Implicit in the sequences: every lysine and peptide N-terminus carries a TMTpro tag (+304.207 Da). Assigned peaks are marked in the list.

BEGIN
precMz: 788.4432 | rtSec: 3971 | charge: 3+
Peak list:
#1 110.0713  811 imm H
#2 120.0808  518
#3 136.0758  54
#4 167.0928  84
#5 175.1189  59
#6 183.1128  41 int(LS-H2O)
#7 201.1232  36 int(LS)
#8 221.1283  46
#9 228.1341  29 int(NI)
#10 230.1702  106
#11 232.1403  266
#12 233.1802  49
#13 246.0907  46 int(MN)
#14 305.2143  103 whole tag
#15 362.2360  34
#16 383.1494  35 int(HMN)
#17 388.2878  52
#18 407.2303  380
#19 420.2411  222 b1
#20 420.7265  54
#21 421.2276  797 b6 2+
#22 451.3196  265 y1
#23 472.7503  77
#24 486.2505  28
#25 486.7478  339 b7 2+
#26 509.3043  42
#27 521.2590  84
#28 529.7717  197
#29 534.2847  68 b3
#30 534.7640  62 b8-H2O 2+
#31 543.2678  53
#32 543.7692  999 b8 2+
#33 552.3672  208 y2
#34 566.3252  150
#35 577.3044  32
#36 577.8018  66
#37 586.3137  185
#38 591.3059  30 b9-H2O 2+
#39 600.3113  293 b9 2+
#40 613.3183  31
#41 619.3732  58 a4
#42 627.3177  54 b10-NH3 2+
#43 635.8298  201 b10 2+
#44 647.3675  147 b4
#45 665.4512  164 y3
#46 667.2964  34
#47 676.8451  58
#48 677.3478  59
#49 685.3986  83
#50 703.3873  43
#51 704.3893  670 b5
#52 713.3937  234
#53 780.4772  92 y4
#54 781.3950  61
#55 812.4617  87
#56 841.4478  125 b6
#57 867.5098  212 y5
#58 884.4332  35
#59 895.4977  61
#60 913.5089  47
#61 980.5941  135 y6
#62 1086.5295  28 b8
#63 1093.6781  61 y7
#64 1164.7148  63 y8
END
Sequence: N(deam)GGLGHMNIALLSDLTK (99%)
Precursor mass error: -4.1 ppm | Bonds covered: 15 of 16 | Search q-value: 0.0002 | Taxon: Homo sapiens | Precursor neutral mass: 2362.308 Da

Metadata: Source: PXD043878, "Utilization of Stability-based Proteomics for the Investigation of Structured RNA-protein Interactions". Source organism: Homo sapiens. Experimental condition: strain: LNCaP; material: nuclear lysate. The protein sample was treated with trypsin for digestion. The mass spectrometer used was Orbitrap Exploris 480, with HCD as the fragmentation method.